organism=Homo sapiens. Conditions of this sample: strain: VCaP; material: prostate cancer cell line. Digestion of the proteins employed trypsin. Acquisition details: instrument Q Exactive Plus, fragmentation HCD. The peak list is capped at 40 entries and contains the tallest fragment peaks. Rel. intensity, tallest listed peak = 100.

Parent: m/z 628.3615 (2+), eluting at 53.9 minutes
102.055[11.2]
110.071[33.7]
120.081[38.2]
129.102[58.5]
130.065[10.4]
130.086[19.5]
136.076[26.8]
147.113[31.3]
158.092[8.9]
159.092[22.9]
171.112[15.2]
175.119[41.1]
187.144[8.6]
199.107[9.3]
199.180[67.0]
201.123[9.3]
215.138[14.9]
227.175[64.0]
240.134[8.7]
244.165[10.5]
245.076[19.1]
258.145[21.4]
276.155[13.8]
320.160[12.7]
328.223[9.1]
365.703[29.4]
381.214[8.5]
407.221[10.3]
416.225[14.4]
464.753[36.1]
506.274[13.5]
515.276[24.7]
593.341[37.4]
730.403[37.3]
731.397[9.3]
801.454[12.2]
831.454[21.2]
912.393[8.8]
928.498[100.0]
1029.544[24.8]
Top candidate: LLTPTHSFLAR
Confidence: secure
Other contenders: n/a
Modified residues: none; Molecular formula: C58H94N16O15; Mass error: -0.0 ppm; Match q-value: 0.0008; Precursor neutral mass: 1254.708 Da; Residues whose order the peaks leave open: S7-A10
Matched peaks: y1+ 175.12 | y5+ 593.34 | y6+ 730.40 | y6++ 365.70 | y7+ 831.45 | y7++ 416.23 | y8+ 928.50 | y8++ 464.75 | y9+ 1029.54 | y9++ 515.28 | b2+ 227.18 | b3+ 328.22 | y1-NH3+ 158.09 | y7-H2O++ 407.22 | y9-H2O++ 506.27 | a2+ 199.18 | internal-TP-CO 171.11 | internal-LT-CO 187.14 | internal-TP 199.11 | internal-LT 215.14 | imm. H 110.07 | imm. F 120.08